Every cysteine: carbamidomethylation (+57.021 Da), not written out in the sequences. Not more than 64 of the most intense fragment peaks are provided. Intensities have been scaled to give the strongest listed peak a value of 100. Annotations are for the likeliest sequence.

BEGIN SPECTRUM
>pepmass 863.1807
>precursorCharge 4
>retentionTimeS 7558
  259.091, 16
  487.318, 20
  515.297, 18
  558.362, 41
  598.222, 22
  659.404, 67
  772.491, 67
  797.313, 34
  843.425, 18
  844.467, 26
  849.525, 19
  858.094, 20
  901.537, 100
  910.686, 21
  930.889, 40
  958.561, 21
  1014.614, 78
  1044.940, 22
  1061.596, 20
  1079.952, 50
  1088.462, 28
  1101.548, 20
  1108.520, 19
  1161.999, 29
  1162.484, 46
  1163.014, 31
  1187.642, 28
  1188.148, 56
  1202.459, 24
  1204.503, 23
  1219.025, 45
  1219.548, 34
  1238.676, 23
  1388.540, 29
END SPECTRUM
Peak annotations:
internal EE: 259.09
y4: 487.32
y5: 558.36
b5: 598.22
y6: 659.40
y7: 772.49
b7: 797.31
y8: 901.54
b15²⁺: 930.89
y9: 1014.61
b17²⁺: 1044.94
b18-NH3²⁺: 1079.95
b18²⁺: 1088.46
b19²⁺: 1162.00
b10: 1202.46
b11: 1388.54
Possible identities:
* HEEMAQAFEEWNKTELDSFLIEITANILK | 0.99
Modifications: none
Share of listed intensity explained: 58%
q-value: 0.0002
Protein match: 6-phosphogluconate dehydrogenase, decarboxylating (Pgd, Q9DCD0)
Residues: 213-241
Residues the ladder does not order: H1-A5, Q6-A7, F8-E10, N12-E15, L16-D17, N26-K29

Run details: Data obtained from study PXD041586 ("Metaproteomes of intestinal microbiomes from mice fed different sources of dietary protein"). The sample: strain: C57BL/6J; material: feces; treatment: 20% casein protein diet. Proteins were cut into peptides with trypsin. Acquisition details: instrument Q Exactive HF, fragmentation HCD.